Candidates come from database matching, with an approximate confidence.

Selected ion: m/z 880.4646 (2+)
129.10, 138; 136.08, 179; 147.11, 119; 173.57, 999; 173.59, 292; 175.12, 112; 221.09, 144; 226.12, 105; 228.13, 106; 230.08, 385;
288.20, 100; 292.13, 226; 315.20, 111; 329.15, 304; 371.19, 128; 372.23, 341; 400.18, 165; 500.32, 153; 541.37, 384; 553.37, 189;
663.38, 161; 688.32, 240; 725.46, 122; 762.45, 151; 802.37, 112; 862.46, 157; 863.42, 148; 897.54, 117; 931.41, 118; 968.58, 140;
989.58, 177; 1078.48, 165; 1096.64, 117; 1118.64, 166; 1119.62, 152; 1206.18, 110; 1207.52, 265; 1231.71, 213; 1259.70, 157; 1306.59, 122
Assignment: DNVAELEQVVYKPQK
Probability correct: 0.99
Formula: C78H126N20O26
Precursor mass error: -0.3 ppm
Backbone bonds with an ion: 10 of 14
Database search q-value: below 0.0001
Protein match: Antiviral innate immune response receptor RIG-I (Rigi, Q6Q899)
Protein positions: 445-459
Taxon: Mus musculus
Measured neutral mass: 1758.915 Da
Peak labels: [(147.11, "y1"), (372.23, "y3"), (500.32, "y4"), (663.38, "y5"), (762.45, "y6"), (989.58, "y8"), (1231.71, "y10"), (230.08, "b2"), (329.15, "b3"), (400.18, "b4"), (129.10, "y1-H2O"), (371.19, "internal-LEQ"), (136.08, "Imm-Y")]
Probable second peptide in the scan: ISSTLYQATAPVLTPAK, charge 2, m/z 880.99; its peaks: y3 315.20, y7 725.46, y9 897.54, y10 968.58, y11 1096.64, y12 1259.70

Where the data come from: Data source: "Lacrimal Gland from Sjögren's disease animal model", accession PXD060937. The specimen is from Mus musculus. Conditions of this sample: material: lacrimal gland; strain: NOR/LtJ (NOD-derived); health: Sjögren's disease model (dry eye); time: 38 weeks of age; extract: urea lysate, S-Trap tryptic digest. Proteins were proteolysed with trypsin. Acquisition: HCD on Orbitrap Fusion ETD.